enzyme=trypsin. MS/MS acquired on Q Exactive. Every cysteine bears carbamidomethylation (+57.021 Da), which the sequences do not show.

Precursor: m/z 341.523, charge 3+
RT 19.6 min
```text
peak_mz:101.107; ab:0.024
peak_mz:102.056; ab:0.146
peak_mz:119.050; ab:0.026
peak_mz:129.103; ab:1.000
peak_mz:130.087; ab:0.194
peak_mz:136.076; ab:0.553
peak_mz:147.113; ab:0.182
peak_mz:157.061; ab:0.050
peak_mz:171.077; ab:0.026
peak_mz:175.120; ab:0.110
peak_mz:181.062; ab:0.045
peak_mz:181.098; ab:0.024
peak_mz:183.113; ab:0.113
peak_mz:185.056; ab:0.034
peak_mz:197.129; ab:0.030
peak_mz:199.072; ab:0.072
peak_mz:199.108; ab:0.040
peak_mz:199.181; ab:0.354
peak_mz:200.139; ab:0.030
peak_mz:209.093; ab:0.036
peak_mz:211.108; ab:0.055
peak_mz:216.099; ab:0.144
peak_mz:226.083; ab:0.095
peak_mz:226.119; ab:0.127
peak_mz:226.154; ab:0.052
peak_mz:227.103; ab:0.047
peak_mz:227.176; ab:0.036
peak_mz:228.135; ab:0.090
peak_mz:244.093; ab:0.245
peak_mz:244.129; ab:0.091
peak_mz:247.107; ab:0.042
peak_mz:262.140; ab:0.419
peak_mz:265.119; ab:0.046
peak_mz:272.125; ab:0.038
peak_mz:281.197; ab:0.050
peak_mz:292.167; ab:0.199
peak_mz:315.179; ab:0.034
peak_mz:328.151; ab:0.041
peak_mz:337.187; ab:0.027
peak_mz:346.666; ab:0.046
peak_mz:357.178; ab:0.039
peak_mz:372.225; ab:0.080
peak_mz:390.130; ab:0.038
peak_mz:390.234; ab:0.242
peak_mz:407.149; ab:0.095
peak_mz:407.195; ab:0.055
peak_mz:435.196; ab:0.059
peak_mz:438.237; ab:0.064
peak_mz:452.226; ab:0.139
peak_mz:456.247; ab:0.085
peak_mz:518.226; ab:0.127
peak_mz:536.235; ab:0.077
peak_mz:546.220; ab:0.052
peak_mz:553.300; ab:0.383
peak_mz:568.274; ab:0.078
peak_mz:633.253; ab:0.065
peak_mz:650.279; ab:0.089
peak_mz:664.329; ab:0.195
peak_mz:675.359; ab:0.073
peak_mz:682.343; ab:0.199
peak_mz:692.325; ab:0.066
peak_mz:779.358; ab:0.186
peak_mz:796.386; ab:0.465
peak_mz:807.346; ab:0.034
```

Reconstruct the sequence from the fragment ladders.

Converting the precursor at m/z 341.523 (3+) to neutral mass gives 1021.547 Da.

Starting from water plus a proton (19.018), the y series reads from the C-terminus:
y1 147.113: +128.095 = K
y2 262.140: +115.027 = D
y3 390.234: +128.094 = K
y4 553.300: +163.066 = Y
y5 682.343: +129.043 = E
y6 796.386: +114.043 = N
Subtract the last y ion from the whole peptide (MH+): 226.17 = a gap consistent with L/I + L/I

These singly charged ions give only part of the sequence: [gap 226.17]NEYKDK.

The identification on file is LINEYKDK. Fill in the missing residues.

The gap of 226.17 is LI, calculated 226.168.
Peptide mass: 1021.544 Da (calculated).

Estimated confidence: confident
Interpreted peaks: 101.107 [Imm-K] | 102.056 [Imm-E] | 129.103 [y1-H2O] | 130.087 [y1-NH3] | 136.076 [Imm-Y] | 147.113 [y1] | 199.181 [a2] | 200.139 [int IN-CO] | 216.099 [int NE-CO] | 226.083 [int NE-H2O] | 227.176 [b2] | 228.135 [int IN] | 244.093 [int NE] | 244.129 [y2-H2O] | 262.140 [y2] | 292.167 [int YK] | 357.178 [int INE] | 372.225 [y3-H2O] | 390.234 [y3] | 407.195 [int YKD] | 536.235 [int EYKD] | 553.300 [y4] | 664.329 [y5-H2O] | 682.343 [y5] | 779.358 [y6-NH3] | 796.386 [y6]